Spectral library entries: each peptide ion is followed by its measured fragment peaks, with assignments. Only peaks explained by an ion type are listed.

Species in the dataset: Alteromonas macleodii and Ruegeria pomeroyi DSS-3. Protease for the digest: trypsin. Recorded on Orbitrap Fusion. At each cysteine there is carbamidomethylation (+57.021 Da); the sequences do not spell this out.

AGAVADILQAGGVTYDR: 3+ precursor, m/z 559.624
(158.092, 112) <y1-NH3+>,
(171.113, 98) <AV internal>,
(172.106, 40) <a3+>,
(175.119, 559) <y1+>,
(182.092, 29) <b3-H2O+>,
(183.112, 39) <VT-H2O internal>,
(186.087, 76) <AGG internal>,
(187.071, 30) <AD internal>,
(199.180, 35) <IL-CO internal>,
(200.103, 534) <b3+>,
(201.123, 107) <VT internal>,
(227.175, 42) <IL internal>,
(228.134, 76) <GAV internal>,
(229.117, 68) <DI internal>,
(237.123, 97) <TY-CO internal>,
(242.149, 191) <LQ internal>,
(265.118, 33) <TY internal>,
(271.176, 265) <a4+>,
(273.119, 106) <y2-NH3+>,
(277.632, 28) <y4++>,
(285.155, 41) <AGGV internal>,
(286.139, 138) <VAD internal>,
(290.145, 105) <y2+>,
(299.171, 217) <b4+>,
(300.153, 198) <ADI internal>,
(313.187, 73) <LQA internal>,
(315.166, 36) <GGVT internal>,
(346.671, 28) <y6-H2O++>,
(355.234, 34) <ILQ internal>,
(357.175, 66) <AVAD internal>,
(370.208, 88) <b5+>,
(380.146, 32) <TYD internal>,
(399.224, 41) <VADI internal>,
(413.240, 77) <ADIL internal>,
(436.181, 74) <y3-NH3+>,
(453.207, 275) <y3+>,
(457.243, 38) <a6+>,
(467.225, 121) <b6-H2O+>,
(470.261, 63) <DILQ internal>,
(474.730, 151) <y9-H2O++>,
(485.235, 274) <b6+>,
(537.228, 55) <y4-NH3+>,
(554.256, 838) <y4+>,
(570.324, 98) <a7+>,
(580.309, 59) <b7-H2O+>,
(598.319, 321) <b7+>,
(653.324, 123) <y5+>,
(710.345, 359) <y6+>,
(750.342, 34) <y7-NH3+>,
(767.367, 1000) <y7+>,
(838.404, 888) <y8+>,
(948.453, 46) <y9-H2O+>,
(949.437, 201) <y9-NH3+>,
(966.462, 319) <y9+>,
(1079.547, 95) <y10+>
Confidence: 99%